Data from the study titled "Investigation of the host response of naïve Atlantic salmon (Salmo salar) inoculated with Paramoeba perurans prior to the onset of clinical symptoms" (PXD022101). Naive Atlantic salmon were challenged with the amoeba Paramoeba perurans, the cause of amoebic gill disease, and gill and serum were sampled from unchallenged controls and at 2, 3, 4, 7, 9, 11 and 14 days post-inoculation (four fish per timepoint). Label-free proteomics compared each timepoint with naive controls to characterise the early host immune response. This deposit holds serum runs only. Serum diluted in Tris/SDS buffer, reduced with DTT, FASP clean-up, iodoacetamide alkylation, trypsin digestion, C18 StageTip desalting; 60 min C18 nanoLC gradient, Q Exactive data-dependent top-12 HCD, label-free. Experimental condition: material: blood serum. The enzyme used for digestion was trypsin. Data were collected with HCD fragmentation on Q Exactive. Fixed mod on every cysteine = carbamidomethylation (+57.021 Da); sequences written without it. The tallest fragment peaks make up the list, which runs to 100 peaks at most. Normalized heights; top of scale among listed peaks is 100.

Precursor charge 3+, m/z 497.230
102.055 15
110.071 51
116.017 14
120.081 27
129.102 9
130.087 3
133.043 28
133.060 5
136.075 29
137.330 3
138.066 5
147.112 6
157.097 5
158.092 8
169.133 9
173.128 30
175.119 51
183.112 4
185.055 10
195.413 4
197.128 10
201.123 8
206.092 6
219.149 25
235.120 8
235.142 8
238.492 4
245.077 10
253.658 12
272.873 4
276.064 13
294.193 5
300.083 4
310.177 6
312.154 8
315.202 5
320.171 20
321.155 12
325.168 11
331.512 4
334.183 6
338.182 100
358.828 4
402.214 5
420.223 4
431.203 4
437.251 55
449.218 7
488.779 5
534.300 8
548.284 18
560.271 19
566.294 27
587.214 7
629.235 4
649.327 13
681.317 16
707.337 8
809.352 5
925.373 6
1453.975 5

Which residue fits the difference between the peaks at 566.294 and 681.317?
The gap is 115.023, which matches aspartate (D), residue mass 115.027.

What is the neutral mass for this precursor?
The calculation (m/z − 1.00728) × 3 returns 1488.668 Da.

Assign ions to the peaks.
| m/z | ion |
|---|---|
| 102.06 | E immonium |
| 110.07 | H immonium |
| 133.04 | C(cam) immonium |
| 136.08 | Y immonium |
| 158.09 | y1-NH3 |
| 169.13 | int(PV-CO) |
| 173.13 | a2 |
| 175.12 | y1 |
| 183.11 | b2-H2O |
| 197.13 | int(PV) |
| 201.12 | b2 |
| 235.12 | int(HP) |
| 245.08 | int(DE) |
| 276.06 | int(DC) |
| 312.15 | int(PVD) |
| 320.17 | b3-H2O |
| 321.16 | y2-NH3 |
| 325.17 | b6++ |
| 338.18 | b3 |
| 420.22 | y3-NH3 |
| 437.25 | y3 |
| 534.30 | b5 |
| 548.28 | y4-H2O |
| 566.29 | y4 |
| 587.21 | int(PVDCD) |
| 649.33 | b6 |
| 681.32 | y5 |
| 809.35 | b7 |

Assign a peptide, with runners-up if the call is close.
- SLHPVDCDEVYR	near certain

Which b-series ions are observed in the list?
b2, b3, b5, b6 and b7.

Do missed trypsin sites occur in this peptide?
No site was missed.

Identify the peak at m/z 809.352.
The signal at m/z 809.352 corresponds to b7, namely the first 7 residues (SLHPVDC), charge 1+.